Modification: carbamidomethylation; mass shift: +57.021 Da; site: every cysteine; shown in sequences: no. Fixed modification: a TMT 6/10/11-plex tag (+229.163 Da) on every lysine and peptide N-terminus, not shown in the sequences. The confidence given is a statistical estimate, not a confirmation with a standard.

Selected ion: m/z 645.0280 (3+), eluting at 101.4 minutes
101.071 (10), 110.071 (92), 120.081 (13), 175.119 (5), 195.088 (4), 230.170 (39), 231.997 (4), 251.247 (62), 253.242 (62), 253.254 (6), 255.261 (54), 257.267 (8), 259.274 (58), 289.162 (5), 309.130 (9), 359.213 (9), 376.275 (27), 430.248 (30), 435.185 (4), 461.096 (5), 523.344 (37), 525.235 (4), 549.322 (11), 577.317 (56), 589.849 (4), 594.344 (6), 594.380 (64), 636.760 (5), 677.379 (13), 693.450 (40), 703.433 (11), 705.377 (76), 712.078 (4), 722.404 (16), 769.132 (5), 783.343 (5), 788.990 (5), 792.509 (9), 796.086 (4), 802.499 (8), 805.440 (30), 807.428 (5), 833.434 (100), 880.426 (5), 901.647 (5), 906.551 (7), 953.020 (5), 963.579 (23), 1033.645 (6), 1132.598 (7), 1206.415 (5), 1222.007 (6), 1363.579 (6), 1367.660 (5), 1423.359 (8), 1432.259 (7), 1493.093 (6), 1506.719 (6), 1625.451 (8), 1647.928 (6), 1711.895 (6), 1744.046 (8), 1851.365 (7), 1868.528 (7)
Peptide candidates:
1. EAFQQHGNVVAFK, confident
Mods: only the fixed ones; Molecular formula: C83[13C]8H139N21[15N]2O23; Error: -0.1 ppm; Backbone bonds with an ion: 12 of 12; Protein match: Polypyrimidine tract-binding protein 1 (MGAL_10B090586, A0A8B6BKT4); Taxon: Mytilus galloprovincialis
Fragment ions:
101.071: imm Q
110.071: imm H
120.081: imm F
195.088: HG internal
230.170: cleaved tag
309.130: HGN internal
359.213: b1+
376.275: y1+
430.248: b2+
523.344: y2+
549.322: a3+
577.317: b3+
594.380: y3+
677.379: a4+
693.450: y4+
705.377: b4+
792.509: y5+
805.440: a5+
833.434: b5+
906.551: y6+
963.579: y7+

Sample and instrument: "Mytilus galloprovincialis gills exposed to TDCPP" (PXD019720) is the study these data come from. Material from Mytilus galloprovincialis was analysed. The protease used was trypsin. Acquisition was done on LTQ Orbitrap Elite.